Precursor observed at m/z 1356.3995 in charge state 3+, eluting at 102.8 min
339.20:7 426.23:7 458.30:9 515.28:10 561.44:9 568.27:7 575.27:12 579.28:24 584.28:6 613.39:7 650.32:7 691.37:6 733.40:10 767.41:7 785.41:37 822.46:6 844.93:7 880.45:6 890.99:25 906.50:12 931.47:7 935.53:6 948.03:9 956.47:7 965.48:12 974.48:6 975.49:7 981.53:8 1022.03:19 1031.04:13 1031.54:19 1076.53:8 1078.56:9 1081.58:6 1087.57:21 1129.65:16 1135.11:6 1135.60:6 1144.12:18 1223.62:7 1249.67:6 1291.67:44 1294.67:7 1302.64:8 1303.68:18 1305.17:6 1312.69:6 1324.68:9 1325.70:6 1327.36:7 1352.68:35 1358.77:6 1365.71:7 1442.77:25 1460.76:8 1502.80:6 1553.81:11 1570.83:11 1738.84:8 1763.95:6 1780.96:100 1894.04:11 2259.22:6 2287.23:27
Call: ERESGLLPVGGQEPPAAATSLLLPIQSPEPSVITSSPLTK
Match confidence: 0.90
Calculated monoisotopic mass: 4066.1838 Da
Share of listed intensity explained: 64%
Peaks accounted for:
mz,ion
339.20,int PIQ
426.23,int PIQS
458.30,y4+
568.27,int PVGGQE
733.40,y7+
767.41,b7-H2O+
785.41,b7+
844.93,b17++
880.45,b18++
890.99,y17++
965.48,b20-H2O++
974.48,b20++
981.53,b9+
1022.03,b21-H2O++
1031.04,b21++
1031.54,b21++ isotope
1087.57,b22++
1129.65,y11+
1135.11,b23-H2O++
1135.60,b23-NH3++
1144.12,b23++
1223.62,b12+
1324.68,a13+
1352.68,b13+
1442.77,y14+
1460.76,b29-H2O++
1553.81,y15-NH3+
1570.83,y15+
1763.95,y17-NH3+
1780.96,y17+
1894.04,y18+
2259.22,a23+
2287.23,b23+

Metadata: Biological source: Homo sapiens. Conditions of this sample: strain: NB4; material: cells; medium: RPMI-1640; method: label-free nanoLC-MS/MS, Q Exactive, Top10 HCD. Digestion: trypsin. How were the ions fragmented? By HCD.